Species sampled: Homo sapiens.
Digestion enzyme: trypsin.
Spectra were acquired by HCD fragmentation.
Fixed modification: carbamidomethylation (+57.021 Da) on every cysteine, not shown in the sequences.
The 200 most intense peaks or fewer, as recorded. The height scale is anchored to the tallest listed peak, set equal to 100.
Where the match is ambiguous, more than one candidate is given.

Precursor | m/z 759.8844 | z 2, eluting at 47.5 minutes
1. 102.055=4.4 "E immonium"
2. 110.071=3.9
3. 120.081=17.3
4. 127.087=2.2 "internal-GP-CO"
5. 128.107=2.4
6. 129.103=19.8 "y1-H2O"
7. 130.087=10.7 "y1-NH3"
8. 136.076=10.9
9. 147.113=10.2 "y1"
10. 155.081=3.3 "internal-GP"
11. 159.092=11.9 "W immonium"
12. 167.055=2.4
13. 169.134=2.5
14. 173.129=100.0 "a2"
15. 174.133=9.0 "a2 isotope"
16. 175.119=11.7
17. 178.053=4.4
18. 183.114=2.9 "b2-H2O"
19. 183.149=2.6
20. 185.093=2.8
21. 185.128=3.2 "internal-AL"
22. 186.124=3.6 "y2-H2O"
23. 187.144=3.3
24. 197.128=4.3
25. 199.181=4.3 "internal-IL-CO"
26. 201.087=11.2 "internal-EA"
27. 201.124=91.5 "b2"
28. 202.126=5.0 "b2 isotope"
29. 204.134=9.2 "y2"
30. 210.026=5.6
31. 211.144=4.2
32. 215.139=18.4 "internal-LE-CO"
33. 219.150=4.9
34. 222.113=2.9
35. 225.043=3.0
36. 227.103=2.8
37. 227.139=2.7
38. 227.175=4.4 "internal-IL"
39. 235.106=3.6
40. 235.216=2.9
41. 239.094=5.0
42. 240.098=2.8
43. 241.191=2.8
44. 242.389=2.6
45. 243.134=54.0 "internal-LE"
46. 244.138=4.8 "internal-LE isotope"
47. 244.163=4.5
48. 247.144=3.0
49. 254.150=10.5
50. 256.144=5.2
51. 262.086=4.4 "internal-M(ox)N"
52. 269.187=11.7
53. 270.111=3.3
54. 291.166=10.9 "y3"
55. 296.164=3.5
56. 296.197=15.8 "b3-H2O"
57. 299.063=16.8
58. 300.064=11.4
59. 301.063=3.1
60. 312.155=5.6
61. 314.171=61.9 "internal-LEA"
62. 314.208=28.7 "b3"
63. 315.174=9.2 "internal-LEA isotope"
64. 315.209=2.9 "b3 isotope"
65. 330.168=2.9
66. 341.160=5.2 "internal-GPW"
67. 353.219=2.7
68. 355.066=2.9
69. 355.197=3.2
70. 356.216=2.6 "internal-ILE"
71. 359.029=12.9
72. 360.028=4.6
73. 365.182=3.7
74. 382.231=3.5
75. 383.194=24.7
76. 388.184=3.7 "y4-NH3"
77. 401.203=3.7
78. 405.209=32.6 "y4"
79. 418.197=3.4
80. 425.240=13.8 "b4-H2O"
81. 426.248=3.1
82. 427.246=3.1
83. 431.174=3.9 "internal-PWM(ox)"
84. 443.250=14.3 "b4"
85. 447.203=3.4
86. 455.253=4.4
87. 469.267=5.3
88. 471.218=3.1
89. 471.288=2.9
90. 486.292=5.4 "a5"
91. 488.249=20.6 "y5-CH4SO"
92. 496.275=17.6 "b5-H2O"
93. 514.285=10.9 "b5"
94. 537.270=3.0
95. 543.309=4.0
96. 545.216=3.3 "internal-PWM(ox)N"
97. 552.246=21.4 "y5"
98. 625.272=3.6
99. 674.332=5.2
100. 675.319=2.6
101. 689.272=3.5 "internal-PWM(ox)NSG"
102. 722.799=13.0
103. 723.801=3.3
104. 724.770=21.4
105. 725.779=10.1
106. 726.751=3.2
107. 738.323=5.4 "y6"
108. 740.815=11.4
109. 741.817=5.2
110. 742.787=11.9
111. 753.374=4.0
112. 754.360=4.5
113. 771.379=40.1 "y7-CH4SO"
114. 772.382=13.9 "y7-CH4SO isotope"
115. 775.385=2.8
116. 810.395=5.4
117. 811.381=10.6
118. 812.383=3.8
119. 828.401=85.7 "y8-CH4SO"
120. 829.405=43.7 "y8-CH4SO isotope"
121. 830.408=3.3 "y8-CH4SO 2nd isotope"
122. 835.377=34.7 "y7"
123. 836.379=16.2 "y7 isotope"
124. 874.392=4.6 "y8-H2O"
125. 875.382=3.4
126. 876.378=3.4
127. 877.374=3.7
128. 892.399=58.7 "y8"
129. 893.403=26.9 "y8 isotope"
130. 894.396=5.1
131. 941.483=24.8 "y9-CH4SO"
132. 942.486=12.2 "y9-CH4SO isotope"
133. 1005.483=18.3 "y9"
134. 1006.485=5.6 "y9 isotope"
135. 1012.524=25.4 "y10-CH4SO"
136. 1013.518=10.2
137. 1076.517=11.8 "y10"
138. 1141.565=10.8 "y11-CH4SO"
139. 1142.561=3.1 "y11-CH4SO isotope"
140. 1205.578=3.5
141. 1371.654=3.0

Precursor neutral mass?
1517.754 Da, the result of (m/z minus 1.00728) times 2.

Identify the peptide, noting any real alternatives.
{"SILEALGPWM(ox)NSGK": 0.99}

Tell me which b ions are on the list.
b2, b3, b4 and b5.

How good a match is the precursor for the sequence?
From the calculated m/z, 759.8847, an error of -0.4 ppm follows.